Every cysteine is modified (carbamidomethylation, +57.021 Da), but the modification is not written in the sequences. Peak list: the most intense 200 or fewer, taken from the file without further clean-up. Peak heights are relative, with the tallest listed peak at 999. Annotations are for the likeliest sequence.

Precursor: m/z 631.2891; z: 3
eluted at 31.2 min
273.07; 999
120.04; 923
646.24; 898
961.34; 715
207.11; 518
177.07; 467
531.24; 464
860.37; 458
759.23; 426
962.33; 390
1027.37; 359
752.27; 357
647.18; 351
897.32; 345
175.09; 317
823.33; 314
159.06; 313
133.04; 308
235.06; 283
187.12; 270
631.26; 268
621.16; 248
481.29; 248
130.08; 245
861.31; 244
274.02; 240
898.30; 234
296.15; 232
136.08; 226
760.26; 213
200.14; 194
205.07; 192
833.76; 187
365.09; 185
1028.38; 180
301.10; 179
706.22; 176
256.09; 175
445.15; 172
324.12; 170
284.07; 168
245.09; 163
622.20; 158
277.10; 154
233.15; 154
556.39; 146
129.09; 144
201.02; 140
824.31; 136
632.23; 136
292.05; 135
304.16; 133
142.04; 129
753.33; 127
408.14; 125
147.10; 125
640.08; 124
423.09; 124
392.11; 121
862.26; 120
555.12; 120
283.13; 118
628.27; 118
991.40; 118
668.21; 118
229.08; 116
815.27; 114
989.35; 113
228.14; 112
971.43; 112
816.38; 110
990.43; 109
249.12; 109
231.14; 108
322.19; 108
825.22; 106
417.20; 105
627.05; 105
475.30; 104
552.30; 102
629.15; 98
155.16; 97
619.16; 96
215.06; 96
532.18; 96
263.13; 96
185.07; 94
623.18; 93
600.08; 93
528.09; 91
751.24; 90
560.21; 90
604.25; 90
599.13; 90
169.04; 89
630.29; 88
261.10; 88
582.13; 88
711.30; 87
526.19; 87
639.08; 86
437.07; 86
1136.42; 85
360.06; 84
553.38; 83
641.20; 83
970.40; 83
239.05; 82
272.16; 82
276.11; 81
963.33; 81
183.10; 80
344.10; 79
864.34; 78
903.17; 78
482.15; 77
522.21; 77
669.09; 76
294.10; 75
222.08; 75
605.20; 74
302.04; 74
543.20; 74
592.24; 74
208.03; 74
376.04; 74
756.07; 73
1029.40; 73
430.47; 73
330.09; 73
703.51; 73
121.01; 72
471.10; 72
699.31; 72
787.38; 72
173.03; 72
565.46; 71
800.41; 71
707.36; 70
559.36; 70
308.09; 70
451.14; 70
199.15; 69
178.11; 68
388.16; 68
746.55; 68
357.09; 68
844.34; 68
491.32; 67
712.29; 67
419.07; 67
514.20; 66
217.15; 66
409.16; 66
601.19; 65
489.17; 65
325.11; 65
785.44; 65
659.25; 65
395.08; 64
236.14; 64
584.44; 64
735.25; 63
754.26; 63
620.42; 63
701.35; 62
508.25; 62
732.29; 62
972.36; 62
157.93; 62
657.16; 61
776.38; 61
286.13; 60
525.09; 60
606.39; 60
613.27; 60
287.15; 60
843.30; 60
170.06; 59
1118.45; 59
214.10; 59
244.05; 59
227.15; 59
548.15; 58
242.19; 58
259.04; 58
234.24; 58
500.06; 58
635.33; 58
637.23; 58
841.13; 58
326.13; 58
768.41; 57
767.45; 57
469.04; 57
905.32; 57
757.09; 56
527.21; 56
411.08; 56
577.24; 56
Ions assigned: 175.09 y1 +R, 304.16 y2 +E, 417.20 y3 +L, 531.24 y4 +N, 646.24 y5 +D, 759.23 y6 +L, 860.37 y7 +T, 989.35 y8 +E, 1136.42 y9 +F, 844.34 y13 2+, 205.07 b2 +GF, 365.09 b3 +C, 528.09 b4 +Y, 286.13 y2-H2O, 628.27 y5-H2O, 177.07 a2, 120.04 Imm-F, 136.08 Imm-Y, 532.18 y4 isotope, 647.18 y5 isotope, 760.26 y6 isotope, 861.31 y7 isotope
Candidate: GFCYVEFETLDNLER (secure)
Modified residues: only the fixed ones | Molecular formula: C84H122N20O28S | Monoisotopic mass: 1890.8458 Da | Precursor error: -0.2 ppm | Intensity explained: 23% | Bonds covered: 12 of 14 | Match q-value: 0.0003

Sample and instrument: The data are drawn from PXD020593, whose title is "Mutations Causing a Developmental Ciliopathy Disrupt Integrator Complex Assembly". Organisms in this study: Drosophila melanogaster and Homo sapiens. Enzyme used for proteolysis: trypsin. What were the spectra measured on? Orbitrap Fusion. Fragment masses are of low resolution, good to about 0.5 m/z.